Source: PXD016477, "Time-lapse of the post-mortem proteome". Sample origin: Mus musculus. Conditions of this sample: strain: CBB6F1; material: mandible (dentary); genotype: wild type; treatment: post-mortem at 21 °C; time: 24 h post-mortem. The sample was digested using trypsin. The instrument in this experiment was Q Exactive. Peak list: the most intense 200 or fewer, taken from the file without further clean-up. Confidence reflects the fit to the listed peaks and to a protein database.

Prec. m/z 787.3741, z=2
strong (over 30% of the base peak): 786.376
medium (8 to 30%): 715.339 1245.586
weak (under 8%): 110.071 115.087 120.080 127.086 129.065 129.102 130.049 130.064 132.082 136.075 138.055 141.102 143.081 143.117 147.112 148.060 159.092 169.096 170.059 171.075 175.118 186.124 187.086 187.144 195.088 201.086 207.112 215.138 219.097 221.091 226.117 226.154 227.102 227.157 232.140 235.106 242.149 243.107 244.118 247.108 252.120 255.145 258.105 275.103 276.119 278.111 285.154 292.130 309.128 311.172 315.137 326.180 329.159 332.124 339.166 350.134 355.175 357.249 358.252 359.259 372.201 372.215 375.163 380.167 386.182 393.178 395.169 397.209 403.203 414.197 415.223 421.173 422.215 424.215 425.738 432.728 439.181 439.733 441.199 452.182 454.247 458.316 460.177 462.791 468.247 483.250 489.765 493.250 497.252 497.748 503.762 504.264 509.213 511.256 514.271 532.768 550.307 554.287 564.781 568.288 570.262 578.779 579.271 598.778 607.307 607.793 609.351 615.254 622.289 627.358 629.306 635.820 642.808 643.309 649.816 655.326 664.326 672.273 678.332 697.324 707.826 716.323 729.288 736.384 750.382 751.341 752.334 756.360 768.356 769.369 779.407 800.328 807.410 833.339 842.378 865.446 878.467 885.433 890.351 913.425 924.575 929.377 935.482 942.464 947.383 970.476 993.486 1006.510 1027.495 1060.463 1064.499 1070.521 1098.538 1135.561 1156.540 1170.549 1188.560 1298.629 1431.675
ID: AAWGKIGGHGAEYGAE
Estimated confidence: 99%
Modifications: none
Monoisotopic mass: 1572.7321 Da
Bond coverage: 14 of 15
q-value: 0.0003
Observed mass: 1572.734 Da
Cleavage: one end was not made by the enzyme
Order not fixed by the main ion series: none
Peak identities: imm H 110.07, a2 115.09, int GA 129.07, y1-H2O 130.05, imm Y 136.08, b2 143.08, y1 148.06, imm W 159.09, int GK 186.12, int GH 195.09, y2-H2O 201.09, y2 219.10, int YG 221.09, y3-H2O 258.11, y3 276.12, int YGA 292.13, int GGHG 309.13, b3 329.16, int EYG-H2O 332.12, int EYG 350.13, int WGK 372.20, b4 386.18, int HGAE 395.17, y4-H2O 421.17, y4 439.18, b9++ 439.73, b10++ 468.25, b5-NH3 497.25, b11++ 503.76, b5 514.27, b12++ 568.29, b6-H2O 609.35, b6 627.36, b13++ 649.82, b14++ 678.33, y14-NH3++ 707.83, y14++ 716.32, y8 833.34, b9 878.47, y9 890.35, y10-H2O 929.38, b10 935.48, y10 947.38, b11 1006.51, y11 1060.46, b12 1135.56, y12-H2O 1170.55, y12 1188.56, y13 1245.59, b13 1298.63, y14 1431.68